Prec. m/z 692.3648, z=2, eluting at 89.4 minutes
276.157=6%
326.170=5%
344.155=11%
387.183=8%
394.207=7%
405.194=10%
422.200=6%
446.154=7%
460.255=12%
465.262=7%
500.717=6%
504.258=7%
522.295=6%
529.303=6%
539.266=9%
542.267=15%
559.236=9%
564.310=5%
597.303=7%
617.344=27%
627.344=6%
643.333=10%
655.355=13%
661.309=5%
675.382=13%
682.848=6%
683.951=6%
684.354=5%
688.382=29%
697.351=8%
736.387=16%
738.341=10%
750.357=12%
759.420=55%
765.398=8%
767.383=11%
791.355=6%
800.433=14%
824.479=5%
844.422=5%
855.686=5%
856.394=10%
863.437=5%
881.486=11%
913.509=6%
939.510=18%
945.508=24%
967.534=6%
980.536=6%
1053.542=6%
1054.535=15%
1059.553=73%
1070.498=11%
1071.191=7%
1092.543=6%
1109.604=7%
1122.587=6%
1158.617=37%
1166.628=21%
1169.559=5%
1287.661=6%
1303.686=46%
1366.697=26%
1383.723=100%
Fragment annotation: 276.157 is y2, 387.183 is y3-H2O, 405.194 is y3, 422.200 is b4-NH3, 504.258 is y4, 617.344 is y5, 688.382 is y6, 750.357 is b7-NH3, 759.420 is y7, 767.383 is b7, 863.437 is b8-NH3, 945.508 is y8, 1059.553 is y9, 1158.617 is y10, 1383.723 is p
Top hit: PQVNWAALVEEK
P(correct): 99%
Modifications: none
Calculated monoisotopic mass: 1382.7194 Da
Matched intensity: 47%
Organism: Homo sapiens
Specificity: one end was not made by the enzyme
Stretches of unproven order: P1-Q2, E11-K12

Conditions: Sample from Homo sapiens. Digestion enzyme: trypsin. Instrument | timsTOF Pro 2.